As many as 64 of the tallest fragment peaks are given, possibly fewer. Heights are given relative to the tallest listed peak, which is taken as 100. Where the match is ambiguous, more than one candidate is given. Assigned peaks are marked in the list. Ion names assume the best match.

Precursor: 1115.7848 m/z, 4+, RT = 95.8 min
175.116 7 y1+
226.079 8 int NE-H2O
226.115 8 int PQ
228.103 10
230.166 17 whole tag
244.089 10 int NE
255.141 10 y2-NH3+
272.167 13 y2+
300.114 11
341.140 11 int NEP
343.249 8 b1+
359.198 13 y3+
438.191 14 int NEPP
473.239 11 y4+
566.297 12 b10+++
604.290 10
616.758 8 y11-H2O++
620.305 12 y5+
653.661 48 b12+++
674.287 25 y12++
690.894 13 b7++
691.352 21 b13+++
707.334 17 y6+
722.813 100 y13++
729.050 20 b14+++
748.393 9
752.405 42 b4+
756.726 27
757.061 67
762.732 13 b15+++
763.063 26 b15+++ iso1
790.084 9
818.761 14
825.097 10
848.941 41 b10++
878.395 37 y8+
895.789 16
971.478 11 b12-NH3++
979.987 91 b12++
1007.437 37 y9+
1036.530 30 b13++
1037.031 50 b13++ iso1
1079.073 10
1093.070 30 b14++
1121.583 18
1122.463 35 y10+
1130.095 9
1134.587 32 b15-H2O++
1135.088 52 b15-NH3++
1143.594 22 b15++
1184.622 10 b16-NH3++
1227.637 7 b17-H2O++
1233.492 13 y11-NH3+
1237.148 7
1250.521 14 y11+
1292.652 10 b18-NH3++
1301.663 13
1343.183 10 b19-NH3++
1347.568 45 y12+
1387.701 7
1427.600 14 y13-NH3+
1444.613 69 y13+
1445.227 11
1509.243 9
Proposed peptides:
1. [TMT6plex]-LFFDK[TMT6plex]RDNSDFDLLTVSETANEPPQDEGNSFNSPR 99%
Mods: a TMT 6/10/11-plex tag on the N-terminus and a TMT 6/10/11-plex tag on K5
Explained intensity: 81%
Order not fixed by the main ion series: F2-D4, K5-D7, N8-D10, F11-D12, V16-E22, G28-N29

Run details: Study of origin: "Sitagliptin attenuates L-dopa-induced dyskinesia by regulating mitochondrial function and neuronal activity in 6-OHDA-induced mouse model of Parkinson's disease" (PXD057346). This one is from Mus musculus. Experimental condition: run type: fraction series; material: striatum; mixed conditions: vehicle + L-dopa and sitagliptin + L-dopa; fraction: fraction 03. Enzyme used for proteolysis: trypsin. For these measurements the instrument was Orbitrap Exploris 240 and fragmentation was done by HCD.